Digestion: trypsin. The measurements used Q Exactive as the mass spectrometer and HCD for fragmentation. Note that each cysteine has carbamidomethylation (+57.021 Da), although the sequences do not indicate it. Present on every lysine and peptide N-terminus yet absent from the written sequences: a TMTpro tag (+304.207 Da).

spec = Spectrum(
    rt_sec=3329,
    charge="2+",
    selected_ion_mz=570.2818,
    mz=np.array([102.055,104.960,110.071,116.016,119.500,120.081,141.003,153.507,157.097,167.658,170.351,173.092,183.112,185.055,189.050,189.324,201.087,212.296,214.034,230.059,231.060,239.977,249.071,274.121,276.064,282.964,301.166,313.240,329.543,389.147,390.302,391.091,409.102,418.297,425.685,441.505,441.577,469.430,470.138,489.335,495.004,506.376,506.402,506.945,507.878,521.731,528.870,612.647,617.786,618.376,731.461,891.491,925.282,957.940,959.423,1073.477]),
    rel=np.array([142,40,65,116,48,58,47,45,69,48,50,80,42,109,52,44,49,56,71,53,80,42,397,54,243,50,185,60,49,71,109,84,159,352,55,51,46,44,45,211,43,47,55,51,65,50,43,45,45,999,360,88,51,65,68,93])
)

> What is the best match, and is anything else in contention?
IAELCDD
Estimated confidence: 95%

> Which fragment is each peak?
y2 at 249.071, y3 at 409.102, b1 at 418.297, b2 at 489.335, b3 at 618.376, b4 at 731.461, b5 at 891.491, y2-H2O at 231.060, y3-H2O at 391.091, a1 at 390.302, AE-CO internal at 173.092, AE internal at 201.087, LC internal at 274.121, CD internal at 276.064, LCD internal at 389.147, imm E at 102.055